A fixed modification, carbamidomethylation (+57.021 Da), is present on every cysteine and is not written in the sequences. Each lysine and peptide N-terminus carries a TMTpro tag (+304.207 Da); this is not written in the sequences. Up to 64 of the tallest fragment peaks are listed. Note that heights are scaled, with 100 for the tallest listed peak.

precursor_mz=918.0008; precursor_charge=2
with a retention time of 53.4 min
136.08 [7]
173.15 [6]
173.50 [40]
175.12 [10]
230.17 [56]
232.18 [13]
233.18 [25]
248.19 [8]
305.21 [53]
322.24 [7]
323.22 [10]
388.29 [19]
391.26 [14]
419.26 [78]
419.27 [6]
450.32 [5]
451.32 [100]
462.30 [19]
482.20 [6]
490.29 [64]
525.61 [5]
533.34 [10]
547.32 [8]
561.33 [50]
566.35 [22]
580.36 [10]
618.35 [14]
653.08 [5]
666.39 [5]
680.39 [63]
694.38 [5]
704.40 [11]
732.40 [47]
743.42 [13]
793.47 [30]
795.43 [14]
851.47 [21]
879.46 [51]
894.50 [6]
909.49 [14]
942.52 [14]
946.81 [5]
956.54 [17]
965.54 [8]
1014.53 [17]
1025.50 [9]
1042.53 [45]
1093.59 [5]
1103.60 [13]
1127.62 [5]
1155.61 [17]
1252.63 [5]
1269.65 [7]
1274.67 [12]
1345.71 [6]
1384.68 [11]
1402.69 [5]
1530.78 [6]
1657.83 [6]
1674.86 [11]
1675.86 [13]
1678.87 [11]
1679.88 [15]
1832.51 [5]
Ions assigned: 451.32 [y1]; 419.26 [b1]; 490.29 [b2]; 680.39 [y3]; 305.21 [tag ion]; 879.46 [b6]; 561.33 [b3]; 732.40 [b5]; 1042.53 [b7]; 793.47 [y4]; 566.35 [y2]; 851.47 [a6]; 462.30 [a2]; 1155.61 [b8]; 956.54 [y5]; 1014.53 [a7]; 909.49 [precursor-17^2+]; 618.35 [b4]; 391.26 [a1]; 1103.60 [y6]; 1274.67 [y8]; 1384.68 [b10]; 704.40 [a5]; 533.34 [a3]; 1025.50 [b7-17]; 1269.65 [b9]; 136.08 [imm. Y]; 1345.71 [y9]; 482.20 [internal GNFY]; 1127.62 [a8]; 1252.63 [b9-17]
Likeliest peptide: NAAGNFYINDK - 99%
Modifications: only the fixed ones; Intensity explained: 69%
Probably co-isolated: NQFTVAQYEK (2+), giving 547.32 [b2]; 580.36 [y2]; 694.38 [b3]; 743.42 [y3]; 795.43 [b4]; 894.50 [b5]; 942.52 [y5]; 965.54 [b6]; 1093.59 [b7]

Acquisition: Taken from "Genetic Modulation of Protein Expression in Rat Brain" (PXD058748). Organism of origin: Rattus norvegicus. Sample details: material: whole brain. Enzyme used for proteolysis: trypsin. Spectra were acquired by HCD fragmentation; the instrument was Orbitrap Fusion.